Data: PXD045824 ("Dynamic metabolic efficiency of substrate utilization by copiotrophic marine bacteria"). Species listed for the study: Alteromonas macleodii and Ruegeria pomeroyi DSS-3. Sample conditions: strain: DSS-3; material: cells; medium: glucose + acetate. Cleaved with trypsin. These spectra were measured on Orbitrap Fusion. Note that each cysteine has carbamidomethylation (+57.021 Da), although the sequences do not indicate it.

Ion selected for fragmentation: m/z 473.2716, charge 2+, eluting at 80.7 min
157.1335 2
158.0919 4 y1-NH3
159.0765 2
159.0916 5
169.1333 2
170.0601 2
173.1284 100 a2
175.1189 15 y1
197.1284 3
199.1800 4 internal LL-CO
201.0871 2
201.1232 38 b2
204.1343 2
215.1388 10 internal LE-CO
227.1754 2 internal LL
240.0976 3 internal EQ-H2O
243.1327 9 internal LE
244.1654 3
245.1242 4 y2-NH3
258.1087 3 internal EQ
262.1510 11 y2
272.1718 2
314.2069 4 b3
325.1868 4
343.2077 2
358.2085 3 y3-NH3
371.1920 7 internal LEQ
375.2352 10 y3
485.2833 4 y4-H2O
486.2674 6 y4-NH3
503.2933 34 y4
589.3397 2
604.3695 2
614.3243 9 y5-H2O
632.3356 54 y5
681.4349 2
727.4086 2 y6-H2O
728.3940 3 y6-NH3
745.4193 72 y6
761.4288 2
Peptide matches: {"SLLEQLSR": 0.99}
Elemental formula: C40H72N12O14 | Monoisotopic mass: 944.5291 Da | Error: -0.5 ppm | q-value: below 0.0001 | Source protein: Membrane fusion protein (MFP) family protein (SPO3729, Q5LM35) | Protein positions: 274-281 | Taxon: Ruegeria pomeroyi | Observed mass: 944.529 Da | Order taken from the database: S1-L2